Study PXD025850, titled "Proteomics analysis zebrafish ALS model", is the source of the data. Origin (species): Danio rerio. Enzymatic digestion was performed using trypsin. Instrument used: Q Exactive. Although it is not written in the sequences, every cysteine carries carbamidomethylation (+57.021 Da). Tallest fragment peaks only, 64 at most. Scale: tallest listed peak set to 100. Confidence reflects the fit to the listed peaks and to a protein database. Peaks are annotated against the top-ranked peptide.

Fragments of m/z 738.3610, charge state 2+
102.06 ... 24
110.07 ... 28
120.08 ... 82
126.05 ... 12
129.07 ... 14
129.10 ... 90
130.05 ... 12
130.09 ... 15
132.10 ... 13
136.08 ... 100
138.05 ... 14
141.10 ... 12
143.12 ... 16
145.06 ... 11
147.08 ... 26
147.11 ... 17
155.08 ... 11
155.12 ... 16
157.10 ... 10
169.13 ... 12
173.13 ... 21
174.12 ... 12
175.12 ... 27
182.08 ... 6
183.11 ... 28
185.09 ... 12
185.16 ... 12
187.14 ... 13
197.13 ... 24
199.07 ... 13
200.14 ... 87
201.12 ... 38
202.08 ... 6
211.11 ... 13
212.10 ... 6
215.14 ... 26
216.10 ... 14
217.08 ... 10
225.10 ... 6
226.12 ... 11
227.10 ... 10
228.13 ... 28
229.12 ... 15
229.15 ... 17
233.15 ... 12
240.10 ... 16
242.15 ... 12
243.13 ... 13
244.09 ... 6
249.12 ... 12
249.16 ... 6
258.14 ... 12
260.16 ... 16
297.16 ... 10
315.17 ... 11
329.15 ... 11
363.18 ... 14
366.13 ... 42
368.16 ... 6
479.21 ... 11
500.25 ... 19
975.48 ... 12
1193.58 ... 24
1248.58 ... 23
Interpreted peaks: [(147.11, "y1 +K"), (363.18, "y3 +SE"), (500.25, "y4 +H"), (975.48, "y8"), (1248.58, "y11 +DGT"), (228.13, "b2 +NL"), (129.10, "y1-H2O"), (130.09, "y1-NH3"), (258.14, "y2-H2O"), (211.11, "b2-NH3"), (200.14, "a2"), (315.17, "a3"), (102.06, "E immonium"), (110.07, "H immonium"), (120.08, "F immonium")]
Suggested sequence: NLDGTFSQIHSEK
Conf.: very likely, 90%
Mods: none; Elemental formula: C63H98N18O23; Mass error: +1.5 ppm; Matched intensity: 37%; Cleavages seen: 5 of 12; Source protein: Protein-glutamine gamma-glutamyltransferase K (tgm1l1, A0ACD6B7Y3); Precursor neutral mass: 1474.707 Da; Order taken from the database: N1-L2, D3-T5, F6-I9, S11-E12